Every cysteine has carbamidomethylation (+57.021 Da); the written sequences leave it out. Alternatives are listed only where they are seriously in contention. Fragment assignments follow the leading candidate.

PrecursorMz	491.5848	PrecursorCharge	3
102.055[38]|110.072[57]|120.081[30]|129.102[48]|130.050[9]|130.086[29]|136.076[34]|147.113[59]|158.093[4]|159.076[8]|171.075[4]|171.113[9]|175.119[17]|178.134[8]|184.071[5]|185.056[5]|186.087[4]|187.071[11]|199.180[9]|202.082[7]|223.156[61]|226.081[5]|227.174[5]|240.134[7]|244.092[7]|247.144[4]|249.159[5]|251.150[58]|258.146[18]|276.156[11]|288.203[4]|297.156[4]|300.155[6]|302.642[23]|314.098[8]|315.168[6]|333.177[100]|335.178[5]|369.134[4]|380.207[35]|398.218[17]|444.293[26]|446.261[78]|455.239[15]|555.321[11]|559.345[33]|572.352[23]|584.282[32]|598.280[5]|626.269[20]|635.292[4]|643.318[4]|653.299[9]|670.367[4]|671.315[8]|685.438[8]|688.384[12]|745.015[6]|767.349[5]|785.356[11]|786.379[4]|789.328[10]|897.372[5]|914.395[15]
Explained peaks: 147.113 y1+ +K, 276.156 y2+ +E, 333.177 y3+ +G, 446.261 y4+ +I, 559.345 y5+ +L, 688.384 y6+ +E, 251.150 b2+ +HI, 398.218 b3+ +F, 455.239 b4+ +G, 584.282 b5+ +E, 671.315 b6+ +S, 785.356 b7+ +N, 914.395 b8+ +E, 129.102 y1-H2O+, 130.086 y1-NH3+, 258.146 y2-H2O+, 315.168 y3-H2O+, 380.207 b3-H2O+, 653.299 b6-H2O+, 767.349 b7-H2O+, 897.372 b8-NH3+, 223.156 a2+, 643.318 a6+, 159.076 int. GE-CO, 171.113 int. IG, 184.071 int. SN-H2O, 187.071 int. GE, 199.180 int. LI-CO, 202.082 int. SN, 226.081 int. NE-H2O, 227.174 int. LI, 244.092 int. NE, 300.155 int. IGE, 102.055 immonium E, 110.072 immonium H, 120.081 immonium F
Possible peptides:
1. HIFGESNELIGEK, 99%
Mods: none | Cleavages seen: 11 of 12 | From protein: Triosephosphate isomerase (EmuJ_000416400, A0A068XX27) | Residues: 99-111 | Species: Echinococcus multilocularis | Neutral mass: 1471.733 Da | Residues whose order the peaks leave open: H1-I2

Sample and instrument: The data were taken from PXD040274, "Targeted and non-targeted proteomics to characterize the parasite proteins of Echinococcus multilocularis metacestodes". The sample material stems from Echinococcus multilocularis. Conditions of this sample: material: metacestode vesicle tissue; method: nanoLC C18, Q Exactive, data-dependent label-free. Cleaved with trypsin. Fragmentation used: HCD.